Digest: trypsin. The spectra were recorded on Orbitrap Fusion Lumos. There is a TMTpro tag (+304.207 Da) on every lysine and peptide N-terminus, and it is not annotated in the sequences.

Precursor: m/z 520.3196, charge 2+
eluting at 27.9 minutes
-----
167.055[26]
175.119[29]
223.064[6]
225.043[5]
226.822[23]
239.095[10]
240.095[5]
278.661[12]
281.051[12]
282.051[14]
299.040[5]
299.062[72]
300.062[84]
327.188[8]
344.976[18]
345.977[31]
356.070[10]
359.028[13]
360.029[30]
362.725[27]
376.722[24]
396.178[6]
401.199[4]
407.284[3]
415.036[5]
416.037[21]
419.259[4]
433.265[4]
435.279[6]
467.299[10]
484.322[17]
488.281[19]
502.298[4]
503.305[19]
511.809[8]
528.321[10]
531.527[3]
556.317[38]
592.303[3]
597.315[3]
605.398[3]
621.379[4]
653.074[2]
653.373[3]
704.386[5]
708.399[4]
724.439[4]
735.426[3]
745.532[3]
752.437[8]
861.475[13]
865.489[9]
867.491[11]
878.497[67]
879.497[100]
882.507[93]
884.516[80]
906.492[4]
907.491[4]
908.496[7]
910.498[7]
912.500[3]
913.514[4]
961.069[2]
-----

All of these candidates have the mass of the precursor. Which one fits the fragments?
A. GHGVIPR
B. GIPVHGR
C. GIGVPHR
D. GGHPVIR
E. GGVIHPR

Option: D; peptide: GGHPVIR.

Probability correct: 90%
Ion assignments:
175.12	y1
327.19	b4^2+
376.72	b5^2+
419.26	b2
433.27	b6^2+
467.30	y4-17
484.32	y4
511.81	parent-17^2+
528.32	a3
556.32	b3
621.38	y5
653.37	b4
724.44	a5
752.44	b5